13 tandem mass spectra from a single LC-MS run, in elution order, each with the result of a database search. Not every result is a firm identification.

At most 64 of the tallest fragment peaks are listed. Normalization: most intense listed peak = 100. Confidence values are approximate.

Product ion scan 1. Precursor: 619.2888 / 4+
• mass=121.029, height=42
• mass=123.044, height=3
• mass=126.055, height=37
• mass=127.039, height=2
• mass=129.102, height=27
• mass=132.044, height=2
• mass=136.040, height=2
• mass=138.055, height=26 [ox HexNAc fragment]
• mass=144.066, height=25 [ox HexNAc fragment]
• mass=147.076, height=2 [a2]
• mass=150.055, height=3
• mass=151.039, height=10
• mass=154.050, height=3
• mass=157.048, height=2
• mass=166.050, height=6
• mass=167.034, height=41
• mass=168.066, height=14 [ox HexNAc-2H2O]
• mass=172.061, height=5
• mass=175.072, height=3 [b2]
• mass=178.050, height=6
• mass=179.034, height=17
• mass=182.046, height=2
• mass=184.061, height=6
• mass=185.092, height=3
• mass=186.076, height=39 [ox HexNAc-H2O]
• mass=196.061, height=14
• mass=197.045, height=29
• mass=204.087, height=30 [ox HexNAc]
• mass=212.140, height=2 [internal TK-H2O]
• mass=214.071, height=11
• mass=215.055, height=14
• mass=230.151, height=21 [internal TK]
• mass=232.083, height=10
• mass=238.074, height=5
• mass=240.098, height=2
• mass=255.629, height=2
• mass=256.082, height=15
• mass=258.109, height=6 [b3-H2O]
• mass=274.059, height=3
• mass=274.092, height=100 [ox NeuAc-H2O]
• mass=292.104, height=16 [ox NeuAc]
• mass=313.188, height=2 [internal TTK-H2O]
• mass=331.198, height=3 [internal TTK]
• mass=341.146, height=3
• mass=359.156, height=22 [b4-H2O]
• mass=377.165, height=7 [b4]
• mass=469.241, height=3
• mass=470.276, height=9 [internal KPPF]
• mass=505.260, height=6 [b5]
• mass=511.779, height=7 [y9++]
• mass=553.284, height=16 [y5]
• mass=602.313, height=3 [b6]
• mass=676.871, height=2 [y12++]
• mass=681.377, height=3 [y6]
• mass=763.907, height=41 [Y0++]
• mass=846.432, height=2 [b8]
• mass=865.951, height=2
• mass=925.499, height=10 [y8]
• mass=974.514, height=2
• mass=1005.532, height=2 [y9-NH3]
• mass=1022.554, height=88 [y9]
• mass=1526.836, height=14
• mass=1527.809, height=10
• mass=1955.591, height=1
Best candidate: SSTTKPPFKPHGSR and O-linked sugar of composition HexNAc1Hex1NeuAc2 (+947.323 Da), position not fixed by the fragments
P(correct): 90%

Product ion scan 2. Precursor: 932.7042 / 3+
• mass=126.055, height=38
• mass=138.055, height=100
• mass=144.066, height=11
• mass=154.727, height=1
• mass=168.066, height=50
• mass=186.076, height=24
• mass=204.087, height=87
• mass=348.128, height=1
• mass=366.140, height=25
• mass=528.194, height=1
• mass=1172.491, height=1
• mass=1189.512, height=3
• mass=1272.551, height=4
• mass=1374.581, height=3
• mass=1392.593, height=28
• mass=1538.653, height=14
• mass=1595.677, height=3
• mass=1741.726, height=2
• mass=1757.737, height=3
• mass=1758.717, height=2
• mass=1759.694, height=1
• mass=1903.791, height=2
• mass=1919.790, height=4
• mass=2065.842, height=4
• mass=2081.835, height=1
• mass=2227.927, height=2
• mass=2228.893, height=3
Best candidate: not identified

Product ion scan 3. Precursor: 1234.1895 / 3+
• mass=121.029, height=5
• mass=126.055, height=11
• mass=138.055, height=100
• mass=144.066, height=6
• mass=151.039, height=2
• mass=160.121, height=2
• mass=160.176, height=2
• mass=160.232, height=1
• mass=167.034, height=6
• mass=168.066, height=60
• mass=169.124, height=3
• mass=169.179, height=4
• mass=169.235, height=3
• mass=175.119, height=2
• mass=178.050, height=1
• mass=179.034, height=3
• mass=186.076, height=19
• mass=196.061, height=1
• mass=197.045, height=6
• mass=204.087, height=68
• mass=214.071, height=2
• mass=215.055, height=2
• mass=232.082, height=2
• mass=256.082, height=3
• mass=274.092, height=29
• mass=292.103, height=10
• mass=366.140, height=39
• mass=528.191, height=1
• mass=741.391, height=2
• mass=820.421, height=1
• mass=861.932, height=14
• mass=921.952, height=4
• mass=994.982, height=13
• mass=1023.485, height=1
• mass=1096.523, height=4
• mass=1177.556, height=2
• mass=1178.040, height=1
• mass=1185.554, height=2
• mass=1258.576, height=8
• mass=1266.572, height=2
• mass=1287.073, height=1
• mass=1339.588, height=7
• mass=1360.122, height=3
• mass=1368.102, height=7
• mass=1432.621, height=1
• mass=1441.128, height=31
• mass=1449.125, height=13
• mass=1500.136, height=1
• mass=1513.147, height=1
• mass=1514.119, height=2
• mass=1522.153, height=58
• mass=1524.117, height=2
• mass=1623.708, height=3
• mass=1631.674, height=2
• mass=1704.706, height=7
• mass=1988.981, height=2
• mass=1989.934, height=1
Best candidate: no confident match

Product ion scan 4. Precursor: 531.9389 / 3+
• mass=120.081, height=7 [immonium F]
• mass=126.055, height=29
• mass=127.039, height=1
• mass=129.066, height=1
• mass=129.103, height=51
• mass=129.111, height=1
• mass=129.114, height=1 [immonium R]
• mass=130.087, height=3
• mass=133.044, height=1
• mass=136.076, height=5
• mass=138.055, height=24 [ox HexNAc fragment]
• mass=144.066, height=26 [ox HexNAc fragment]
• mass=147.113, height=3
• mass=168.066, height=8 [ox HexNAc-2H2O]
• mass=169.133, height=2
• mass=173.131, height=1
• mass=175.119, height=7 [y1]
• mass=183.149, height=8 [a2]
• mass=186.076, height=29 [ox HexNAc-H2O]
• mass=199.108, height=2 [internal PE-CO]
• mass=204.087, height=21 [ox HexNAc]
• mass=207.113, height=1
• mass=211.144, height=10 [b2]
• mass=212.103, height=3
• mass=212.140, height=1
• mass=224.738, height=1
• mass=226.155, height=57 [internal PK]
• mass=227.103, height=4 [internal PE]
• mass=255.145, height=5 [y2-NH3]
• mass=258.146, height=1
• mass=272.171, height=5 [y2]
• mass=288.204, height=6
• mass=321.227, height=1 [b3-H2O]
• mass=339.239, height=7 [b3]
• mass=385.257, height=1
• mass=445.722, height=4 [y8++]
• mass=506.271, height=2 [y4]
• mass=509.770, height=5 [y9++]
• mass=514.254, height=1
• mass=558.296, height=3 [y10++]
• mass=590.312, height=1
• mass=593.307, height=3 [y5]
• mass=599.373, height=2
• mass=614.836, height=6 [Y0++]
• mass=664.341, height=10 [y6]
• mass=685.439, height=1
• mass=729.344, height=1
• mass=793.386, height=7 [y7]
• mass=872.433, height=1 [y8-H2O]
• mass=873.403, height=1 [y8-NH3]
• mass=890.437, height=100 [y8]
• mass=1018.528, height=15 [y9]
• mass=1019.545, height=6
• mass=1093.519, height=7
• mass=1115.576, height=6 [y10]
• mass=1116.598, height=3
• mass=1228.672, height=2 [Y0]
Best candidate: IPKPEASFSPR + O-linked sugar of composition HexNAc1Hex1 (+365.132 Da) (site open)
P(correct): 90%

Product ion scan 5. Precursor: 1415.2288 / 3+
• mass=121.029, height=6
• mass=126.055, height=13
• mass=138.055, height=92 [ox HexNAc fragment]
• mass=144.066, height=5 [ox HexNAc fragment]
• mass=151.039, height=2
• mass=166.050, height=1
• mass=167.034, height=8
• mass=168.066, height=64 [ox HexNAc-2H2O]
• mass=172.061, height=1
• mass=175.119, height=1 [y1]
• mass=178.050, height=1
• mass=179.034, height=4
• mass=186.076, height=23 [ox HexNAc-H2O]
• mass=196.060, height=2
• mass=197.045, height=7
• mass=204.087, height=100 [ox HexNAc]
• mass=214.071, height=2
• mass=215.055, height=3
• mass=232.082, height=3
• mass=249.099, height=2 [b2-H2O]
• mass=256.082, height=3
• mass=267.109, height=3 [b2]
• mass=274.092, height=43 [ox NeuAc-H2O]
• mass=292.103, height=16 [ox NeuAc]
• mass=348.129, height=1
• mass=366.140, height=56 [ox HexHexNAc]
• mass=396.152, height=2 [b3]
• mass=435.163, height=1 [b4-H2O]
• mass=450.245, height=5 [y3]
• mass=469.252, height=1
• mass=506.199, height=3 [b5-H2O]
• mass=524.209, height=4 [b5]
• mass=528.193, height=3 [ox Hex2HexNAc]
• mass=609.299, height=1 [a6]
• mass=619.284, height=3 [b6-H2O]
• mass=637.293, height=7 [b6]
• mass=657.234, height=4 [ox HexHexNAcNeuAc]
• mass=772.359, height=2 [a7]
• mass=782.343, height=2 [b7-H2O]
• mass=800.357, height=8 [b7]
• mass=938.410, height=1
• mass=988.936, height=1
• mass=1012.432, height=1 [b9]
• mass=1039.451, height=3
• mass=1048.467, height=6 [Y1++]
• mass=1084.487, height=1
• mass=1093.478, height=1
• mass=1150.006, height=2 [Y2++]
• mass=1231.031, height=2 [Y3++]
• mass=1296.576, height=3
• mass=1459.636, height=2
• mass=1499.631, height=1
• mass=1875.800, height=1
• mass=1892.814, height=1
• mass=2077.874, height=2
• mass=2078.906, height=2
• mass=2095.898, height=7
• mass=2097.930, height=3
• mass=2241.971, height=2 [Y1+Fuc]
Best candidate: EHEGAIYPDN[Glycan:HexNAc4Hex5Fuc1NeuAc2]TTDFQR
P(correct): 90%
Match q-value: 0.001; Protein match: Ceruloplasmin (CP, P00450)

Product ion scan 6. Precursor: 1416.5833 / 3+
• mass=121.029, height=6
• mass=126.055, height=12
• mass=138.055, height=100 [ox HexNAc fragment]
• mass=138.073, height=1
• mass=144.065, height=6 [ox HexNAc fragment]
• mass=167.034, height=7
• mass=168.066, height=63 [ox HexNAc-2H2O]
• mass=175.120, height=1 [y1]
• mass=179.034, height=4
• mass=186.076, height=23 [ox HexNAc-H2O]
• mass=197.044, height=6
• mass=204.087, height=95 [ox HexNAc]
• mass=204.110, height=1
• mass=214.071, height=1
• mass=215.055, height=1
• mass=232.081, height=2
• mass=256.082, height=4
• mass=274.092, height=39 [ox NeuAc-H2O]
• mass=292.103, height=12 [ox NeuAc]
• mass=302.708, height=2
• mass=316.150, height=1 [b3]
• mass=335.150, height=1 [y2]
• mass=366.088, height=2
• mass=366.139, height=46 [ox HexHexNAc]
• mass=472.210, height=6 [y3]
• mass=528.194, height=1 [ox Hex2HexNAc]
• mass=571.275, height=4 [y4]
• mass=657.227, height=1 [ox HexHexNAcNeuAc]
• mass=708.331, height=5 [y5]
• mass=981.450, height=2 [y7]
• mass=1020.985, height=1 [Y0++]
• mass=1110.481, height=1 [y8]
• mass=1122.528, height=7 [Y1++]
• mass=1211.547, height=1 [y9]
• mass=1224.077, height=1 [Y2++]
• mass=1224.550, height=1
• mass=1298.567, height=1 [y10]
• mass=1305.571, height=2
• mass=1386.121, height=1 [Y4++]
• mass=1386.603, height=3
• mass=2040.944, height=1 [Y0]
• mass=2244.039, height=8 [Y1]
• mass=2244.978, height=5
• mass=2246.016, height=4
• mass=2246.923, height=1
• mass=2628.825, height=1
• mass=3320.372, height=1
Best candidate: LSDLSIN[Glycan:HexNAc4Hex5NeuAc2]STEC[Carbamidomethyl]LHVHC[Carbamidomethyl]R with an M+2 precursor
P(correct): 90%
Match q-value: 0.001; Protein match: Complement factor I (CFI, P05156)

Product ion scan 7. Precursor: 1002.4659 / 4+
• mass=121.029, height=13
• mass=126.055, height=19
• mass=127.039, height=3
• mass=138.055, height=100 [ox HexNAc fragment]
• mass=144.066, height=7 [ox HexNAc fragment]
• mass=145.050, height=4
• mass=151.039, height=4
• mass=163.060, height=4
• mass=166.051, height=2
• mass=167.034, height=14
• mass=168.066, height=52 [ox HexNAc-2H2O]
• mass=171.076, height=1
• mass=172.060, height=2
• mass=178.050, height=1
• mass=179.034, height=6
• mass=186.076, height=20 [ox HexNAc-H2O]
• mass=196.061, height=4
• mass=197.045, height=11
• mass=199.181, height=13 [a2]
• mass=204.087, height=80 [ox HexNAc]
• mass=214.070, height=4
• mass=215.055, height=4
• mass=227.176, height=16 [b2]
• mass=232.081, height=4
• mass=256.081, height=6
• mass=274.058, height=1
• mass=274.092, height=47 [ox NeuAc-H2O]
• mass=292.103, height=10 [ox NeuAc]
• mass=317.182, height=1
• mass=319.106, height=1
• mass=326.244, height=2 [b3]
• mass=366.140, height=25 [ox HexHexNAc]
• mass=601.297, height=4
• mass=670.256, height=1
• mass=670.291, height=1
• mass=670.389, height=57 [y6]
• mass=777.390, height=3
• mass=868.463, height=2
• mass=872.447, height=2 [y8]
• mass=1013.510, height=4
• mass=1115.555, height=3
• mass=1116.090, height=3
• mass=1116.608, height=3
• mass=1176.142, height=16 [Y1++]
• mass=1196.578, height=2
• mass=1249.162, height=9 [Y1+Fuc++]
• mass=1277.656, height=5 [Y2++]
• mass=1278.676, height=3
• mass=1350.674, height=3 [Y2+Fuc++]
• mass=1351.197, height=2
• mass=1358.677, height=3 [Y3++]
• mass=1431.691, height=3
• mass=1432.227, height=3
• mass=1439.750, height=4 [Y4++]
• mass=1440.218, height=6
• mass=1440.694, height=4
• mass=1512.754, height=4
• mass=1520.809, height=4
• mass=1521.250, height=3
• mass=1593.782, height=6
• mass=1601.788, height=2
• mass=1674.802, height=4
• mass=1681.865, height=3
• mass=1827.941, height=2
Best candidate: IIVPLNNREN[Glycan:HexNAc3Hex5Fuc1NeuAc1]ISDPTSPLR with an M+2 precursor
P(correct): 90%
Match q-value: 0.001; Protein match: Immunoglobulin J chain (JCHAIN, P01591)

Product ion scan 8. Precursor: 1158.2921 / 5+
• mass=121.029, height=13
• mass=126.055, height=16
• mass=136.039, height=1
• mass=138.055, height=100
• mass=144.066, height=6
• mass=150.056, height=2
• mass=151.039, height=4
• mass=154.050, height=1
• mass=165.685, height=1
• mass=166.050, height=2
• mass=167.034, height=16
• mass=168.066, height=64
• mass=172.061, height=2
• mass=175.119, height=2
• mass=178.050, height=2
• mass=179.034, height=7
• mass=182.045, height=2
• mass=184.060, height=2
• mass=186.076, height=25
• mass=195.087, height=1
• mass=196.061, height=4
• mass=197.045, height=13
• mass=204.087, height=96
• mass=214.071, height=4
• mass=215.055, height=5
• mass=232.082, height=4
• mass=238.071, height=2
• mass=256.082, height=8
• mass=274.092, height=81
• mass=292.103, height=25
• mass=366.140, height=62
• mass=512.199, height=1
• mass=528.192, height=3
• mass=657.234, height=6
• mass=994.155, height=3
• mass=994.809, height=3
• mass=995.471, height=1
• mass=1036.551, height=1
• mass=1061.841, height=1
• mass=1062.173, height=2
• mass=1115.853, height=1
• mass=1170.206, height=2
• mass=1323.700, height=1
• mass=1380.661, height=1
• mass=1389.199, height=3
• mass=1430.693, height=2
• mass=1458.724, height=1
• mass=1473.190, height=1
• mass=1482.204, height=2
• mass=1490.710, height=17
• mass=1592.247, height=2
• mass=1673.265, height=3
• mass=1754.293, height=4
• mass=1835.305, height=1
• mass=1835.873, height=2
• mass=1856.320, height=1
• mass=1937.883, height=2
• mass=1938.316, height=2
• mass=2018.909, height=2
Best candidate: not identified

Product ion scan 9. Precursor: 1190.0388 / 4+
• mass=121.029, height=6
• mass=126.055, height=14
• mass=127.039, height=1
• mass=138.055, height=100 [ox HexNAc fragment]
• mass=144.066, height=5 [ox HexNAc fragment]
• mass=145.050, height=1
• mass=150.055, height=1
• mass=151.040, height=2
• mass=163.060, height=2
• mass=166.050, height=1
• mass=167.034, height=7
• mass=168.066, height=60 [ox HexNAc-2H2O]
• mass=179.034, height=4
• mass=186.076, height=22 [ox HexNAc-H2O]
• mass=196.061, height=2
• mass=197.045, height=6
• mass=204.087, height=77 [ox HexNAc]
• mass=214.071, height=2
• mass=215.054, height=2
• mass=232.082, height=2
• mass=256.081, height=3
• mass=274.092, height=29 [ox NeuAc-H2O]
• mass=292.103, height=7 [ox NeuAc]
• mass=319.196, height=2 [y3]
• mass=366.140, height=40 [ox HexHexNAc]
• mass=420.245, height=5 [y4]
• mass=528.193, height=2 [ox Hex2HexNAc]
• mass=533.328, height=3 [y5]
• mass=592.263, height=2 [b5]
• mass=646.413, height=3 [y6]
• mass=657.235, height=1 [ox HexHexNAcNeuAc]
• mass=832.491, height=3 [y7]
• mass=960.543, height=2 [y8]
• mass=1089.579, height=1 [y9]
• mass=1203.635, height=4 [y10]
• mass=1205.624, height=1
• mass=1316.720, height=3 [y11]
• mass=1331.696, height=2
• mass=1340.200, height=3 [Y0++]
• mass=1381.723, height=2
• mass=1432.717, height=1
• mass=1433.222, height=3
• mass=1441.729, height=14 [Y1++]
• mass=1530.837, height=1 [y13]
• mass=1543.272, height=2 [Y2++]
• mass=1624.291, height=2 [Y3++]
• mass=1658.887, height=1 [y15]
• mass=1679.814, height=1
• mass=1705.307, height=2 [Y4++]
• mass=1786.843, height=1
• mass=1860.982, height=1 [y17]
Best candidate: MVSHHN[Glycan:HexNAc4Hex6NeuAc1]LTTGATLINEQWLLTTAK with an M+2 precursor
P(correct): 90%
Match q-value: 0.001

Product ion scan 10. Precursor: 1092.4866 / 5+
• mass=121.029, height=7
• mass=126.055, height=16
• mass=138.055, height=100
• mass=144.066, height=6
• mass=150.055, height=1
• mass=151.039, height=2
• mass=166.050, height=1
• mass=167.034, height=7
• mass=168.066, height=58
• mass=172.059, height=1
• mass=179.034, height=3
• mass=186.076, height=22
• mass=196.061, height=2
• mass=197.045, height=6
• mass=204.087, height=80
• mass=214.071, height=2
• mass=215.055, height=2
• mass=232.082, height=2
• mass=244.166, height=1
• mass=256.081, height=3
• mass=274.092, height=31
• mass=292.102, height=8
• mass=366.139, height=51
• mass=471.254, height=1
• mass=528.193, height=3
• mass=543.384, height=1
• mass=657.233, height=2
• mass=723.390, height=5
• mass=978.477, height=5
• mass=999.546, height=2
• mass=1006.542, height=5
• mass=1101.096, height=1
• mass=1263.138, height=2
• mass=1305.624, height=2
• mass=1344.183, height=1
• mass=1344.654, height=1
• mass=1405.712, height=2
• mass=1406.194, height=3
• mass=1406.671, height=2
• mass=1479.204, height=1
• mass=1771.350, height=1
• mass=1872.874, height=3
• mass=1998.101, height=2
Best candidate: no confident match

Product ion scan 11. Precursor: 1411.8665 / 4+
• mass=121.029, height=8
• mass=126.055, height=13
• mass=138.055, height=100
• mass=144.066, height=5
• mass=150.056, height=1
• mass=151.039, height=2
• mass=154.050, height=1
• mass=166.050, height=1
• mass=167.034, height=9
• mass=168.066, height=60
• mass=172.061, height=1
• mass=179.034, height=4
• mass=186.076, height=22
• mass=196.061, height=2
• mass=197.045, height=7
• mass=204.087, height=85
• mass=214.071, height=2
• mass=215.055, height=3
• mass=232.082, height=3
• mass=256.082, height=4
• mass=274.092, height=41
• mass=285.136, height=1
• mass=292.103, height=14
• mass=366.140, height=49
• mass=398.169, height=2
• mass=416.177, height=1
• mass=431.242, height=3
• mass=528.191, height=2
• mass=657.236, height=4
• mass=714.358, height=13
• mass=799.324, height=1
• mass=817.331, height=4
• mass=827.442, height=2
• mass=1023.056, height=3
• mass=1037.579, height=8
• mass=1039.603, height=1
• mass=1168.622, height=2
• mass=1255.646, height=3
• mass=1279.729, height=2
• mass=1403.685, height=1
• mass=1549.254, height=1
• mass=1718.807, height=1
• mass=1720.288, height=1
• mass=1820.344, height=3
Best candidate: unassigned

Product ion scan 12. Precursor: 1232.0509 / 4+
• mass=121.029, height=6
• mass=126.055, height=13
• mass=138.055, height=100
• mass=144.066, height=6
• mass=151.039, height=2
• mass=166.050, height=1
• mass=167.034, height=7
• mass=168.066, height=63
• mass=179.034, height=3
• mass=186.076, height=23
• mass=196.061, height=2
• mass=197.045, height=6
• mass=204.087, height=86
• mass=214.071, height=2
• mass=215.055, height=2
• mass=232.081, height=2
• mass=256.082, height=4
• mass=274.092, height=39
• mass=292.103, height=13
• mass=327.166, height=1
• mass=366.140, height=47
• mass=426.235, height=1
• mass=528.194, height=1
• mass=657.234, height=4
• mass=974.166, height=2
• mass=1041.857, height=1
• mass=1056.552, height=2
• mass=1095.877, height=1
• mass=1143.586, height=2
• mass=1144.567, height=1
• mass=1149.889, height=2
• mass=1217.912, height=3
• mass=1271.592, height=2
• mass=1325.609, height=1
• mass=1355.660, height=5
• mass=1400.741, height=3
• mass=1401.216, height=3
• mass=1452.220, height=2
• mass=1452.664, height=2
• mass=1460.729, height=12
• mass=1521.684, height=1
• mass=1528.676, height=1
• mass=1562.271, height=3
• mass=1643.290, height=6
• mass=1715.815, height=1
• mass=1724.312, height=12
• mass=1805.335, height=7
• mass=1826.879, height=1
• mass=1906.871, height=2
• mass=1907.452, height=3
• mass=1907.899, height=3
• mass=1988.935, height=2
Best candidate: unidentified

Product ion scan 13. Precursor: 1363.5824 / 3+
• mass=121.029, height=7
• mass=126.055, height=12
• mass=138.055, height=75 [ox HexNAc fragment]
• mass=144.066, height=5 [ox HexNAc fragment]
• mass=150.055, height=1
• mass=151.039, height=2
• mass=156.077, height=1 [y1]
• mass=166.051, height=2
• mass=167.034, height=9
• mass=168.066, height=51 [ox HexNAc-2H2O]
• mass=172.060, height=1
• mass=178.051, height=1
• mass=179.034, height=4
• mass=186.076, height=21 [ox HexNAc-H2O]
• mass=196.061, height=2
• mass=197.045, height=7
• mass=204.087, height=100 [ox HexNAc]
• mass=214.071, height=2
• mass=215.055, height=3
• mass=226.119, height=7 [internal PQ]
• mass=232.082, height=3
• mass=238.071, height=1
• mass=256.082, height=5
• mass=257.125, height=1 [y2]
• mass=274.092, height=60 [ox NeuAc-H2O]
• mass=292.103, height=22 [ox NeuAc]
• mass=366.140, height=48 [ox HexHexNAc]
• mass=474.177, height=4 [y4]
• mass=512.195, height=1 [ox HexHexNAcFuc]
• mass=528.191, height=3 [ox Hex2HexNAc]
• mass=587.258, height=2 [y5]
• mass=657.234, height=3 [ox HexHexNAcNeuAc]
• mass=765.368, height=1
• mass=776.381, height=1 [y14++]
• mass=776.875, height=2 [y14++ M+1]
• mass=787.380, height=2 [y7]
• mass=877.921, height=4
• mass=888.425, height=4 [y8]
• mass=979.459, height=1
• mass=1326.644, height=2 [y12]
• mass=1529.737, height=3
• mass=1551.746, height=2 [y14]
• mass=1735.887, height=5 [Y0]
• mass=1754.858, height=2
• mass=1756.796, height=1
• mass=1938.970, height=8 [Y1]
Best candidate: ALPQPQN[Glycan:HexNAc4Hex5Fuc1NeuAc2]VTSLLGC[Carbamidomethyl]TH with an M+2 precursor
P(correct): 90%
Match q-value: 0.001; Protein match: Hemopexin (HPX, P02790)

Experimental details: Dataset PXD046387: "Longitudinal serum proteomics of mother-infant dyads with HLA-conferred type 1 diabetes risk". The biological material was derived from Homo sapiens. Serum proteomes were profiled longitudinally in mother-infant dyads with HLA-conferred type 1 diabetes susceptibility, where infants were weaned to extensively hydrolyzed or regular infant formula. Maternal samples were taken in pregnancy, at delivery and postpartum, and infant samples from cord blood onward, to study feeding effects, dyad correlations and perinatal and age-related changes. Serum diluted in 8 M urea, reduced (DTT), alkylated (IAA), trypsin digested, SepPak desalted; 500 ng on EASY-nLC 1200 with 40 cm C18 column, Q Exactive HF, data-dependent top-15 HCD. Recorded for this sample: material: serum; clinical group: HLA-conferred type 1 diabetes risk. The digesting enzyme was trypsin. Spectra were recorded on Q Exactive HF using HCD fragmentation.